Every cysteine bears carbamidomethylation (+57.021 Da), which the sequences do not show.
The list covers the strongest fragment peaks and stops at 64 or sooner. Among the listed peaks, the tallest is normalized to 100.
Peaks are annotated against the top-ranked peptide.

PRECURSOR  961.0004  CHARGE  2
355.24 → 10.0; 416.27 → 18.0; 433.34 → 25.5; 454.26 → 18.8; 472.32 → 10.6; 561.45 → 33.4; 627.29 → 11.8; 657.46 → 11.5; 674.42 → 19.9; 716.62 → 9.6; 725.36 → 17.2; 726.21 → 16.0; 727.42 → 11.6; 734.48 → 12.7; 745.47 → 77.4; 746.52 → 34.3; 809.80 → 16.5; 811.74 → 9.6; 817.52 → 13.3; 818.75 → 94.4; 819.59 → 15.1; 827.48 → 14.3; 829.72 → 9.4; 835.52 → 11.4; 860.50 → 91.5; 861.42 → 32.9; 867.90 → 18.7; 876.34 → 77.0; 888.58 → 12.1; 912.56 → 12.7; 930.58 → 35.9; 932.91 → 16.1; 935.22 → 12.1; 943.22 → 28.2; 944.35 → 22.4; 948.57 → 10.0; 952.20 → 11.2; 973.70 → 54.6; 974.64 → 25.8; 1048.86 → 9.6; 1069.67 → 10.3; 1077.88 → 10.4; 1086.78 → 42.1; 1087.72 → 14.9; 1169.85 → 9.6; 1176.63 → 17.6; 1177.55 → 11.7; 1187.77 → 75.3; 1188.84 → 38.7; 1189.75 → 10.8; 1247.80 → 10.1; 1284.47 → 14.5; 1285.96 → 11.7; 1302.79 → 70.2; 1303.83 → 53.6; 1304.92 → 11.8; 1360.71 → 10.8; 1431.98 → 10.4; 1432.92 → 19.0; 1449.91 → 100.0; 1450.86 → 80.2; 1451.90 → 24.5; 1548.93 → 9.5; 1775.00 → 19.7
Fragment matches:
433.34  y(4)
561.45  y(5)
674.42  y(6)
745.47  y(7)
860.50  y(8)
973.70  y(9)
1086.78  y(10)
1187.77  y(11)
1302.79  y(12)
1449.91  y(13)
1548.93  y(14)
818.75  y(15)^2+
876.34  y(16)^2+
472.32  b(5)
734.48  b(7)
835.52  b(8)
948.57  b(9)
1176.63  b(11)
1247.80  b(12)
1360.71  b(13)
1775.00  b(17)
416.27  y(4)-NH3
657.46  y(6)-NH3
1069.67  y(10)-NH3
1169.85  y(11)-H2O
1432.92  y(13)-NH3
355.24  b(4)-H2O
454.26  b(5)-H2O
817.52  b(8)-H2O
930.58  b(9)-H2O
716.62  y(13)-H2O^2+ or b(7)-H2O
952.20  precursor-H2O^2+
746.52  y(7) isotope
861.42  y(8) isotope
974.64  y(9) isotope
1087.72  y(10) isotope
1177.55  b(11) isotope
1188.84  y(11) isotope
1303.83  y(12) isotope
1450.86  y(13) isotope
Leading candidate: AVDSVFDTILDALKNGDK (99%)
Mods: none
Molecular formula: C84H137N21O30
Monoisotopic mass: 1919.9840 Da
Precursor mass error: +1.2 ppm
Intensity explained: 79%
Protein match: DNA-binding protein HU 1 (hbs, P08821)
Position in protein: 24-41
Precursor neutral mass: 1919.986 Da

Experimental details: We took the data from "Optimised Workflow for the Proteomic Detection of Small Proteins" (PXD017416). The sample was prepared from Bacillus subtilis subsp. subtilis str. 168. Recorded for this sample: strain: 168 trp+; material: cells (intracellular proteins); extract: Arg-C digest; method: LTQ Orbitrap Elite, CID. Dissociation method: CID. Fragment m/z values are accurate only to about 0.5.